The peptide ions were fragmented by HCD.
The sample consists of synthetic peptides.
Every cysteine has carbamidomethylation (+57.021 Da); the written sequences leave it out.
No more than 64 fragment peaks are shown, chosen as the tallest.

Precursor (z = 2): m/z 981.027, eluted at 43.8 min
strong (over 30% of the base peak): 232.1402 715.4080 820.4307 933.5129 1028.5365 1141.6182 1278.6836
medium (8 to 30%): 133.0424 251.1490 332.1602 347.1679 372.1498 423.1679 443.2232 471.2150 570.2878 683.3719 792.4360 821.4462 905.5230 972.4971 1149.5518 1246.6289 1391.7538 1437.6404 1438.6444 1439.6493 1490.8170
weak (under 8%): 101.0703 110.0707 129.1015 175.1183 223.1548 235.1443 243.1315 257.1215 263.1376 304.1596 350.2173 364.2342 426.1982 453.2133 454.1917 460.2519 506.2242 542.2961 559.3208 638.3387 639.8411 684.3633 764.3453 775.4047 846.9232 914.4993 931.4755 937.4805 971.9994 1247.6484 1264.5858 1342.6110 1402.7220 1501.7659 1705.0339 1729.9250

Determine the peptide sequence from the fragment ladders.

For precursor m/z 981.027 and charge 2+: neutral mass 1960.039 Da.

The y-ion series, read from the C-terminus, with a start of 19.018 (water plus a proton):
y1 175.1183: +156.1005 = R
y2 232.1402: +57.0219 = G
y3 347.1679: +115.0277 = D
y4 460.2519: +113.0840 = L/I
y5 559.3208: +99.0689 = V
y? 715.4080: +156.0872 = a gap that could be R, or G + V
y? 931.4755: +216.0675 = a gap that could be D + T, or E + S
y? 1028.5365: +97.0610 = P
y? 1141.6182: +113.0817 = L/I
y? 1278.6836: +137.0654 = H
y? 1391.7538: +113.0702 = L/I
y? 1490.8170: +99.0632 = V
Delta (MH+ - last y): 470.23 = a stretch that the mass alone does not identify

With a proton (1.007) as the starting point, the b ladder from the N-terminus reads:
b? 257.1215: +256.1142 = perhaps Q + Q
b? 372.1498: +115.0283 = D
b? 471.2150: +99.0652 = V
b? 570.2878: +99.0728 = V
b? 683.3719: +113.0841 = L/I
b? 820.4307: +137.0588 = H
b? 933.5129: +113.0822 = L/I
b? 1246.6289: +313.1160 = a stretch that the mass alone does not identify
b? 1402.7220: +156.0931 = a gap that could be R, or G + V

Putting the steps together: [gap 256.1142]DVVLHLP[gap 216.0675][gap 156.0931]VLDGR. This is not a full sequence. Read L as L or I.

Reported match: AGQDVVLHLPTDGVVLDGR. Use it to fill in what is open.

Gap 256.1142 -> AGQ (256.117)
Gap 216.0675 -> TD (216.075)
Gap 156.0931 -> GV (156.090)
The whole peptide comes to 1960.038 Da, against 1960.039 measured.

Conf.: secure, 99%
Identified fragments: {"1028.5365": "y10", "232.1402": "y2", "820.4307": "b8", "715.4080": "y7", "1278.6836": "y12", "1141.6182": "y11", "933.5129": "b9", "347.1679": "y3", "1391.7538": "y13", "372.1498": "b4", "570.2878": "b6", "443.2232": "y4-NH3", "471.2150": "b5", "683.3719": "b7", "251.1490": "internal LH", "972.4971": "precursor-NH3++", "792.4360": "a8", "1490.8170": "y14", "905.5230": "a9", "1246.6289": "b12", "175.1183": "y1", "350.2173": "internal VLH", "559.3208": "y5", "639.8411": "y12++", "110.0707": "imm H", "364.2342": "internal LHL", "257.1215": "b3", "1729.9250": "b17", "931.4755": "y9", "453.2133": "b5-H2O", "1402.7220": "b14", "454.1917": "b5-NH3", "223.1548": "internal LH-CO", "542.2961": "y5-NH3", "460.2519": "y4", "101.0703": "a2"}